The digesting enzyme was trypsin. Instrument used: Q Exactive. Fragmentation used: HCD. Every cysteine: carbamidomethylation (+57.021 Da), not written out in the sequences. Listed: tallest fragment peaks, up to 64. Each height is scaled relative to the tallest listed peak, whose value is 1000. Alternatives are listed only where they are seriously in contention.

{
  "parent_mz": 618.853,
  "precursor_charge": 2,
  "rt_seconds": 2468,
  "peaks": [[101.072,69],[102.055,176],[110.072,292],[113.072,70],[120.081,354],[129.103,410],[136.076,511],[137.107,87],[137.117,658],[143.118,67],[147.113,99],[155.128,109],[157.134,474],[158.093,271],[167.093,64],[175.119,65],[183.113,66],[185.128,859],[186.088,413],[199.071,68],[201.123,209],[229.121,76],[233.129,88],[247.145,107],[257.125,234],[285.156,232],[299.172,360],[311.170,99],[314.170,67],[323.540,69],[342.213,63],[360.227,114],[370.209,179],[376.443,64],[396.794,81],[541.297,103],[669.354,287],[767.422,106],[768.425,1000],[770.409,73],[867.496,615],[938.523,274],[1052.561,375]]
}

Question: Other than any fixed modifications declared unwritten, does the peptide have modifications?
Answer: Yes, the peptide bears a heavy SILAC label on R11.

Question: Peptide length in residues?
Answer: 11 residues.

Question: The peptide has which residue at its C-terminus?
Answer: It is arginine (R).

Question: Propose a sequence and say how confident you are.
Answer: IANAVVQNLER(+10.01) - high, 99%

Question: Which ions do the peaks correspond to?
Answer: 101.072 Q immonium, 102.055 E immonium, 157.134 a(2), 158.093 int. AN-CO, 185.128 b(2), 186.088 int. AN, 257.125 int. ANA, 285.156 int. NAV, 299.172 b(3), 314.170 y(2), 342.213 a(4), 370.209 b(4), 541.297 y(4), 669.354 y(5), 768.425 y(6), 867.496 y(7), 938.523 y(8), 1052.561 b(10)

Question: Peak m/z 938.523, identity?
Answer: m/z 938.523 = y(8); the last 8 residues (AVVQNLER), charge 1+.

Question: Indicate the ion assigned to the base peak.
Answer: That peak, m/z 768.425, is y(6): the last 6 residues (VQNLER), charge 1+.

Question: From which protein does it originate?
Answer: Serine/threonine-protein phosphatase 6 regulatory subunit 2 (PPP6R2, O75170, Homo sapiens), residues 483 to 493.

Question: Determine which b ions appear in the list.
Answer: b2, b3, b4 and b10.